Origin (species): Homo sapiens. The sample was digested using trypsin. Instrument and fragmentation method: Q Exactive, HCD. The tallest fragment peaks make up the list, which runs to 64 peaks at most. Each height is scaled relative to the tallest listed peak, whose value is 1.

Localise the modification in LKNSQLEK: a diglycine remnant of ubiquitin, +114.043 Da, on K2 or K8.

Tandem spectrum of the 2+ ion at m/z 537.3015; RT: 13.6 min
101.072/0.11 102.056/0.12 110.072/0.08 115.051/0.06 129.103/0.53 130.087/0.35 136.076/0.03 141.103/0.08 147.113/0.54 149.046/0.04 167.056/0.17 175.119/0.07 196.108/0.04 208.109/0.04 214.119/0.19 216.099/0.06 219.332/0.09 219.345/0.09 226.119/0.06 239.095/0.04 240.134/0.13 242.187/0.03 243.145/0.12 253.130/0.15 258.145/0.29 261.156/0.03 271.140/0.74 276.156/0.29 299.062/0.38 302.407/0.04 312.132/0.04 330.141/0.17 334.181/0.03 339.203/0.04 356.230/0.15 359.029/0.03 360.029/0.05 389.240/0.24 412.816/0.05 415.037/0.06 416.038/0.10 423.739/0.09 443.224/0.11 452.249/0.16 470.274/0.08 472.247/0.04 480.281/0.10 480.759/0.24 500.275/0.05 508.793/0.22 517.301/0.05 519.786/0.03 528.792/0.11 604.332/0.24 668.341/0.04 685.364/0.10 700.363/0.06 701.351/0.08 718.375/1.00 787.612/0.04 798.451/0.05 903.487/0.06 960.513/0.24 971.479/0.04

Modification site K2, peptide LK[+114.0429]NSQLEK. Localization to K2 is in line with y1 at 147.113, y2 at 276.156 and y3 at 389.240; localization to K8 is not.

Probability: 99%
Interpreted peaks: 101.072 [Q immonium]; 102.056 [E immonium]; 129.103 [y1-H2O]; 130.087 [y1-NH3]; 147.113 [y1]; 216.099 [int(SQ)]; 258.145 [y2-H2O]; 276.156 [y2]; 312.132 [int(NSQ-H2O)]; 330.141 [int(NSQ)]; 334.181 [b5-H2O^2]; 339.203 [b2-NH3]; 356.230 [b2]; 389.240 [y3]; 443.224 [int(NSQL)]; 470.274 [b3]; 472.247 [y7-NH3^2]; 480.759 [y7^2]; 500.275 [y4-NH3]; 517.301 [y4]; 528.792 [precursor-NH3^2]; 604.332 [y5]; 668.341 [b5-NH3]; 685.364 [b5]; 700.363 [y6-H2O]; 701.351 [y6-NH3]; 718.375 [y6]; 798.451 [b6]; 960.513 [y7]